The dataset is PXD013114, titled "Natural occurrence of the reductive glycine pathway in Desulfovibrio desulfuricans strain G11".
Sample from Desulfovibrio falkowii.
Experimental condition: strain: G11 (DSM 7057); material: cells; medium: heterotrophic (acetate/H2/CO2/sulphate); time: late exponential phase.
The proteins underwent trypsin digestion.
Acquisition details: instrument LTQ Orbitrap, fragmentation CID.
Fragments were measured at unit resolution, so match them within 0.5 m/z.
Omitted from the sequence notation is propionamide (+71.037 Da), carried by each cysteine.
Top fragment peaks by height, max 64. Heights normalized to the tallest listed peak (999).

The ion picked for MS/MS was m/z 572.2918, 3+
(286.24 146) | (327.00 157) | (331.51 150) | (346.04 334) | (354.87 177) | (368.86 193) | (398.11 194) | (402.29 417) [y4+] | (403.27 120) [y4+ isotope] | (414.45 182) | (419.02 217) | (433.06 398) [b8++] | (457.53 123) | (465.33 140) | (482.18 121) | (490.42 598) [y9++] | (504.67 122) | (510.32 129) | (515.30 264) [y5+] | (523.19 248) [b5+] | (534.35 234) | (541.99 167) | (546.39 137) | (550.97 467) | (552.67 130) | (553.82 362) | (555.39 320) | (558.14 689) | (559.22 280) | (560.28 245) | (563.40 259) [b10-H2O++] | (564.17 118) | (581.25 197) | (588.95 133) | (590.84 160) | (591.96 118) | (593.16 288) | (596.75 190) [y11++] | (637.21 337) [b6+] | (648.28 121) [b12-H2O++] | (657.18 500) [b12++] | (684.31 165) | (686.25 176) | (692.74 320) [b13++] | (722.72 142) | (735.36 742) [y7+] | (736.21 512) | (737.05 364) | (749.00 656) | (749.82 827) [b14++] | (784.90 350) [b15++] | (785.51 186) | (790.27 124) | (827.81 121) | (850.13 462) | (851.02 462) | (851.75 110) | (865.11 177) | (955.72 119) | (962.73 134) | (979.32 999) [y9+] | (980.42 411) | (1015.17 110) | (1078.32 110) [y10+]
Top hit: GKSSYNVEDYGIALAK (very strong)
Elemental formula: C76H119N19O26
Calculated mass: 1713.8574 Da
Precursor error: -2.2 ppm
Share of listed intensity explained: 38%
Bonds covered: 10 of 15
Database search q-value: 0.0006
Stretches of unproven order: G1-Y5, Y10-G11